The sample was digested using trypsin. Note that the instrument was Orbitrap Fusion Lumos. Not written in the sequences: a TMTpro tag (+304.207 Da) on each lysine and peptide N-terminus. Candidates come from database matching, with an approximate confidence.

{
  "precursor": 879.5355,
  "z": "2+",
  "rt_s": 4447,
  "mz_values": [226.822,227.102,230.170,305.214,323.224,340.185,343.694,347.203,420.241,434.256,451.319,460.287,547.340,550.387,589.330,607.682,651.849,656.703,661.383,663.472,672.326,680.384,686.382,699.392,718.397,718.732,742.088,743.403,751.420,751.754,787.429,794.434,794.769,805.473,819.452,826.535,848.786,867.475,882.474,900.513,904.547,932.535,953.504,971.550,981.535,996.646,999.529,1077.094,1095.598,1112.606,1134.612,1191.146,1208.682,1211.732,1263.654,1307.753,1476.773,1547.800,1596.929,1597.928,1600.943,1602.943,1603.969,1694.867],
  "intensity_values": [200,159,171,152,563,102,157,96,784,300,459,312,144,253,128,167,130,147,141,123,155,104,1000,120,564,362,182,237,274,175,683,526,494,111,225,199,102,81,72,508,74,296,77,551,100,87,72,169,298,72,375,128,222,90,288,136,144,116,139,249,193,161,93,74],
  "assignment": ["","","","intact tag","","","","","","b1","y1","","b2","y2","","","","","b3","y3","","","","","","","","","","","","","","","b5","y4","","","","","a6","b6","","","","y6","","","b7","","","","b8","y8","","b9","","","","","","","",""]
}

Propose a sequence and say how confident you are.
EINTGIYIVK
ID confidence: confident, 99%
Not ruled out: none in contention

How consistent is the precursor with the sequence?
The m/z calculates to 879.5365, so the error is -1.1 ppm.

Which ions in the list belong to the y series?
y1, y2, y3, y4, y6 and y8.